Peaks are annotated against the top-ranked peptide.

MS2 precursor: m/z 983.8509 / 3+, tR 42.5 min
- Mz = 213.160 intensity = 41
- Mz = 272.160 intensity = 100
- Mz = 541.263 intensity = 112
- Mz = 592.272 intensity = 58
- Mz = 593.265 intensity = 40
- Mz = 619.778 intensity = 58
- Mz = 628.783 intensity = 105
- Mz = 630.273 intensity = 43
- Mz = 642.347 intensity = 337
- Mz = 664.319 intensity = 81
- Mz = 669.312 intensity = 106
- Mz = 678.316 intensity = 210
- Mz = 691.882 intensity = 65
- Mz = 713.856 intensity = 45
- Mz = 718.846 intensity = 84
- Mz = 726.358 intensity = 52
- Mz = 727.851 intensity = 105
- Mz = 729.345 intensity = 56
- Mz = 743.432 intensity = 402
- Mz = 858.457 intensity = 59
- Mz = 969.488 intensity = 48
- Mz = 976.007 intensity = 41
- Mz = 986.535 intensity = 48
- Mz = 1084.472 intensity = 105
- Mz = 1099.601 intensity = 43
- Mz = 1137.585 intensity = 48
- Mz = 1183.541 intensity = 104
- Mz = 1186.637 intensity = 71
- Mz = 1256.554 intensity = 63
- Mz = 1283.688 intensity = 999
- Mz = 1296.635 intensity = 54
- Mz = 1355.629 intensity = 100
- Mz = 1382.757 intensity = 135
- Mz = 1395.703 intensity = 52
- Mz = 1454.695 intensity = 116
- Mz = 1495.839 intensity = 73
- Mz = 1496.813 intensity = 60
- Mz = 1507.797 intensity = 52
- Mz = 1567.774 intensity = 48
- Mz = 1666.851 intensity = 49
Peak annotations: 743.43 -> y6; 858.46 -> y7 +D; 1099.60 -> y9 +LQ; 1186.64 -> y10 +S; 1283.69 -> y11 +P; 642.35 -> y11(2+); 1382.76 -> y12 +V; 691.88 -> y12(2+); 1495.84 -> y13 +I; 272.16 -> b3 +VAT; 726.36 -> b7; 969.49 -> b9 +KD; 1256.55 -> b12 +GDD; 628.78 -> b12(2+); 1355.63 -> b13 +V; 678.32 -> b13(2+); 1454.70 -> b14 +V; 727.85 -> b14(2+); 1567.77 -> b15 +I; 1666.85 -> b16 +V; 619.78 -> b12-H2O(2+); 669.31 -> b13-H2O(2+); 718.85 -> b14-H2O(2+); 213.16 -> internal VI; 541.26 -> internal PSLQD
Call: VATPGNWKDGDDVVIVPSLQDPEELKK - 0.99
Theoretical neutral mass: 2948.5131 Da | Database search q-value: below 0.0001 | Precursor neutral mass: 2948.531 Da | Residues whose order the peaks leave open: V1-T3, P4-W7, K8-D9, G10-D12, L19-Q20, P22-K27

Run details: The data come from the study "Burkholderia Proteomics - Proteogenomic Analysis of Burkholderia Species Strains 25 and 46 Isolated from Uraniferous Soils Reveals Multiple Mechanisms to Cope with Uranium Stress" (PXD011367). Sample source (organism): Burkholderia sp. H5.7(2011). Conditions of this sample: strain: SRS-46; genome: SAMN08567954; material: cells; treatment: untreated (no uranium); dose: 0 µM uranium; time: 1 day; medium: 4 M medium with 0.04% yeast extract. Digest: trypsin. Which instrument? Q Exactive.